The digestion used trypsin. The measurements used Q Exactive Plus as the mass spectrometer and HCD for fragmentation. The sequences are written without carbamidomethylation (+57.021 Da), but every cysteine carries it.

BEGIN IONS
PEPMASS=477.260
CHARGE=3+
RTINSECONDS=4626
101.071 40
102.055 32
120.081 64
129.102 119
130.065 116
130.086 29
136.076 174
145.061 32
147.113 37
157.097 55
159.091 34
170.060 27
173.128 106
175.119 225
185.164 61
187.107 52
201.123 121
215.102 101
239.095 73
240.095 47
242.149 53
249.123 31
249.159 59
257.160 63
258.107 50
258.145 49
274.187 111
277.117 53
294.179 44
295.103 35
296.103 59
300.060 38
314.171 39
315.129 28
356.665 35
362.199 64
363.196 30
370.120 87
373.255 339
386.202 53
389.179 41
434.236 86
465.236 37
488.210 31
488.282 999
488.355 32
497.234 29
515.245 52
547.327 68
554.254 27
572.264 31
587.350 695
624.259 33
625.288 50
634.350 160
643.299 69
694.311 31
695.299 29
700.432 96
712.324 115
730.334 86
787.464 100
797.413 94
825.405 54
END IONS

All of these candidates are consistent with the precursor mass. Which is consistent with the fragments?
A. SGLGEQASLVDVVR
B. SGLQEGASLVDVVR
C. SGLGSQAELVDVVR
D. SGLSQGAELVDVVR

B, peptide SGLQEGASLVDVVR. Matched b and y fragment ions: 13 for A, 15 for B, 10 for C and 10 for D.

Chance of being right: 99%
Peak annotations: imm(Q) = 101.071, imm(E) = 102.055, b2 = 145.061, internal SL-CO = 173.128, y1 = 175.119, internal VD-CO = 187.107, internal SL = 201.123, internal VD = 215.102, internal QE-H2O = 240.095, internal LQ = 242.149, y2-NH3 = 257.160, internal QE = 258.107, b3 = 258.145, y2 = 274.187, y5++ = 294.179, internal VDV = 314.171, internal QEG = 315.129, y3 = 373.255, b4 = 386.202, y4 = 488.282, b5-H2O = 497.234, b5 = 515.245, b6-H2O = 554.254, b6 = 572.264, y5 = 587.350, b7-H2O = 625.288, y12-H2O++ = 634.350, b7 = 643.299, y6 = 700.432, b8-H2O = 712.324, b8 = 730.334, y7 = 787.464, b9-H2O = 825.405